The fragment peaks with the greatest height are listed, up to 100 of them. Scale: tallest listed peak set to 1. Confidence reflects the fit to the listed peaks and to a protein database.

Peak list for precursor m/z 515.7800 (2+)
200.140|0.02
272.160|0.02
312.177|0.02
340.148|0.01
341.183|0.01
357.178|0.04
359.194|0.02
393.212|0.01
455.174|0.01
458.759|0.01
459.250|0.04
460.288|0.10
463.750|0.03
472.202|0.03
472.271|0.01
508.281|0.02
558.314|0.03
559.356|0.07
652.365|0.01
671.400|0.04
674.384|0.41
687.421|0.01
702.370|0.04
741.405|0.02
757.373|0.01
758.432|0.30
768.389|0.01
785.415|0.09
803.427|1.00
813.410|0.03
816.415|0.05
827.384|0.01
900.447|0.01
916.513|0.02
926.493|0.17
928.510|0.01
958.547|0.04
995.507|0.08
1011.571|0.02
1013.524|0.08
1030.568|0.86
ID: NLEDVK[+86.0368]AR [65%]
Marked peaks:
200.140	a2
340.148	b3-NH3
357.178	b3
455.174	b4-NH3
458.759	y7(2+)
460.288	y3
472.202	b4
559.356	y4
674.384	y5
785.415	b6
803.427	y6
916.513	y7

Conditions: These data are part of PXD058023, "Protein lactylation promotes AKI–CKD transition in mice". This one is from Mus musculus. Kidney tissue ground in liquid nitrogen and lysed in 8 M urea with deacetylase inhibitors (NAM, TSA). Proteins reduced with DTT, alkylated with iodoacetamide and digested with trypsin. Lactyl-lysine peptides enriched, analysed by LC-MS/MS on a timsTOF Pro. Recorded for this sample: material: kidney. Digest: trypsin. The instrument in this experiment was timsTOF Pro. Processing: isotope clusters collapsed and converted to charge 1; other peaks left as measured.